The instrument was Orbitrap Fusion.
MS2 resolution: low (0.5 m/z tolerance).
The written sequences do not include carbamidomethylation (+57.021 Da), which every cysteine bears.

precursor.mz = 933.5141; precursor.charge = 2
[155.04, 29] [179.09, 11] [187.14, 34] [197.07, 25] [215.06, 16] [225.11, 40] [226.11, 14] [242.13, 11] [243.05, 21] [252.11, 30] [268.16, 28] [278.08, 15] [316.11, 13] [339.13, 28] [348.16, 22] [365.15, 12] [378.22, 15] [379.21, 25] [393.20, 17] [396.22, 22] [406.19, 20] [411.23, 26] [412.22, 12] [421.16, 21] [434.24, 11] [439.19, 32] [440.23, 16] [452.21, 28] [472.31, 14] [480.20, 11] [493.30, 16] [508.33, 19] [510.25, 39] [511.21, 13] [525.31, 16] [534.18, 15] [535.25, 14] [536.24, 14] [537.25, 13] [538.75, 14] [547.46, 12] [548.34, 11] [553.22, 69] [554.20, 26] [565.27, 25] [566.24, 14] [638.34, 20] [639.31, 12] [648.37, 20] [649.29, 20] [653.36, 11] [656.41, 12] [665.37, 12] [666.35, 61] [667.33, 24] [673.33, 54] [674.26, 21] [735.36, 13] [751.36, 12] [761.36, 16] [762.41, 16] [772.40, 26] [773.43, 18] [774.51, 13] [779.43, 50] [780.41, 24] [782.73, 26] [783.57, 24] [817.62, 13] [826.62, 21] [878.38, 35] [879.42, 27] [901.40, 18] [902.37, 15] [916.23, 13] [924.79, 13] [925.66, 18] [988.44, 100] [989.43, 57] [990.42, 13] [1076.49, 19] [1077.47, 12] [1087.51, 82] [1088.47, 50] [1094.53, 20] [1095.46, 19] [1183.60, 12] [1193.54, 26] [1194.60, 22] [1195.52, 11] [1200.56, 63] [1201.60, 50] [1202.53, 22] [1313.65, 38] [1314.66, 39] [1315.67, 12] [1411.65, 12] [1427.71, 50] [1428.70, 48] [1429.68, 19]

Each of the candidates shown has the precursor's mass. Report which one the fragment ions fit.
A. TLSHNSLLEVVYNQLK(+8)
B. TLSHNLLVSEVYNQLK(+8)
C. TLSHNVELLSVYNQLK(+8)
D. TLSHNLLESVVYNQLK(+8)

Answer: B

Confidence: 0.99
Fragment ions: y1 (155.04); a2 (187.14); b2-H2O (197.07); b2 (215.06); y2 (268.16); y3-H2O (378.22); y3-NH3 (379.21); y3 (396.22); a4 (411.23); b4-H2O (421.16); b4 (439.19); y4 (510.25); y4 13C (511.21); b5-NH3 (536.24); b5 (553.22); b5 13C (554.20); a6 (638.34); b6-H2O or y11-H2O^2+ (648.37); b6-NH3 (649.29); b6 (666.35); b6 13C (667.33); y5 (673.33); y5 13C (674.26); a7 (751.36); b7-H2O (761.36); b7-NH3 (762.41); y6 (772.40); b7 (779.43); b7 13C (780.41); y14^2+ (826.62); b8 (878.38); y7 (901.40); y8 (988.44); y8 13C (989.43); b10-H2O (1076.49); y9 (1087.51); y9 13C (1088.47); b10 (1094.53); y10-NH3 (1183.60); b11 (1193.54); b11 13C (1194.60); y10 (1200.56); y10 13C (1201.60); y11 (1313.65); y11 13C (1314.66); y12 (1427.71); y12 13C (1428.70)